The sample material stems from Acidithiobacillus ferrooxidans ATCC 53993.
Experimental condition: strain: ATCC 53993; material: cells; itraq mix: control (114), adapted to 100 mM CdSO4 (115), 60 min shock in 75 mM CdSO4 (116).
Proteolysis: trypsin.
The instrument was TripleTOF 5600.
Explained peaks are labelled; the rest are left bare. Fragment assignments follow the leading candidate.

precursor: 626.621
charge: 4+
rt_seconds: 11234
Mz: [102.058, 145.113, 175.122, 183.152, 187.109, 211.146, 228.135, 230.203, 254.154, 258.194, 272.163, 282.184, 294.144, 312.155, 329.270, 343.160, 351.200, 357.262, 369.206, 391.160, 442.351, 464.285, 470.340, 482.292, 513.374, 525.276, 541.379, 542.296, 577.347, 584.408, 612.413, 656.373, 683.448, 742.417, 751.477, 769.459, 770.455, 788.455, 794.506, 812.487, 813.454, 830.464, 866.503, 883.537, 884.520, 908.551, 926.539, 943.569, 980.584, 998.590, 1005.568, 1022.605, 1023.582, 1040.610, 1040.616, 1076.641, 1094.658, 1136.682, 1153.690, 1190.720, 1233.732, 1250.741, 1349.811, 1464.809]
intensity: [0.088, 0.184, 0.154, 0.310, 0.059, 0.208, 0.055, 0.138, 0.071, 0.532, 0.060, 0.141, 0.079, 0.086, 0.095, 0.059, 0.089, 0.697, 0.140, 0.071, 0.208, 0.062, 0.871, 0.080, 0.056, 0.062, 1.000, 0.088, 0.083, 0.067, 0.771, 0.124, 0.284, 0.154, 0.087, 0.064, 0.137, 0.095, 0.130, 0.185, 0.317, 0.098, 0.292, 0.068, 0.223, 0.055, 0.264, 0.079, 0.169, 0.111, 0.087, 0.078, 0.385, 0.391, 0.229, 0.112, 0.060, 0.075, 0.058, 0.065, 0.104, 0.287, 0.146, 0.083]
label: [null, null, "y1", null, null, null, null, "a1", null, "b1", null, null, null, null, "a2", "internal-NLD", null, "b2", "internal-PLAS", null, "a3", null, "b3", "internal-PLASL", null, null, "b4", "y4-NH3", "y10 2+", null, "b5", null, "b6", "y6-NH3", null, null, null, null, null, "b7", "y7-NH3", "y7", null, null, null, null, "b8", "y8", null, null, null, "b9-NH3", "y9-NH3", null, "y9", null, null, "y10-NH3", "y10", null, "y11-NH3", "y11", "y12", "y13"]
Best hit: [iTRAQ4plex]-LVLAAAENLDVPLPLASLLRDR, 0.99
Chemical formula: C110[13C]3H195N30[15N]O32; Calculated monoisotopic mass: 2502.4655 Da; Share of listed intensity explained: 66%; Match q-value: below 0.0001; Protein match: NAD(P)-dependent oxidoreductase (DN052_07925, A0A2W1KPB3); Residues the ladder does not order: A16-D21